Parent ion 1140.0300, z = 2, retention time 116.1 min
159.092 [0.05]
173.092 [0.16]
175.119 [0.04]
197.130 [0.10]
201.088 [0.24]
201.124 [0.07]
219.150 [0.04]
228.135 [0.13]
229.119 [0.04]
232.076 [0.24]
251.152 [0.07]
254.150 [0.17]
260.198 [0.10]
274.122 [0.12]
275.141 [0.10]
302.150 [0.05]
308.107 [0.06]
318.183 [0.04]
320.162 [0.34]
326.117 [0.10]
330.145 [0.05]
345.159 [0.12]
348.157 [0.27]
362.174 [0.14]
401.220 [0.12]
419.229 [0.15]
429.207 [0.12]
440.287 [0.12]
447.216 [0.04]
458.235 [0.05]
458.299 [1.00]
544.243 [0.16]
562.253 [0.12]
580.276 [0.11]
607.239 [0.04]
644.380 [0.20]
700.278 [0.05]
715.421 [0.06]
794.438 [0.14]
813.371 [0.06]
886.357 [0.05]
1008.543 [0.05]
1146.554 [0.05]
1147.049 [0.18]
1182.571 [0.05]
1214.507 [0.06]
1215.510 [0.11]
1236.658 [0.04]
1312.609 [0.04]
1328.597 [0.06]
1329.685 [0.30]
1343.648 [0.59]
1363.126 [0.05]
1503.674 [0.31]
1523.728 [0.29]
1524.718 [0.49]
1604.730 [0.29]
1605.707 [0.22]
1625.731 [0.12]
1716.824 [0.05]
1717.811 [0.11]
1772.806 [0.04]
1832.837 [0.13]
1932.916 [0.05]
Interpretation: EAFVDLTC[Carbamidomethyl]PDC[Carbamidomethyl]QQAWPTIK
Est. probability: 99%
PTMs: carbamidomethylation on C8 and carbamidomethylation on C11
Backbone bonds with an ion: 11 of 18
Protein match: Thioredoxin-like fold domain-containing protein (NEMVEDRAFT_v1g237062, A7SA71)
Protein positions: 49-67
Organism: Nematostella vectensis
Precursor neutral mass: 2278.045 Da
Explained peaks: [(260.198, "y2"), (458.299, "y4"), (644.380, "y5"), (715.421, "y6"), (1343.648, "y11"), (1503.674, "y12"), (1604.730, "y13"), (1717.811, "y14"), (1832.837, "y15"), (201.088, "b2"), (348.157, "b3"), (562.253, "b5"), (440.287, "y4-H2O"), (330.145, "b3-H2O"), (544.243, "b5-H2O"), (173.092, "a2"), (320.162, "a3"), (201.124, "int DL-CO"), (229.119, "int DL"), (318.183, "int AFV"), (362.174, "int FVD"), (700.278, "int PDC[Carbamidomethyl]QQA"), (159.092, "imm. W")]

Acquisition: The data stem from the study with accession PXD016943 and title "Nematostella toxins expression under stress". The specimen is from Nematostella vectensis. Protease for the digest: trypsin. Acquisition: HCD on Q Exactive.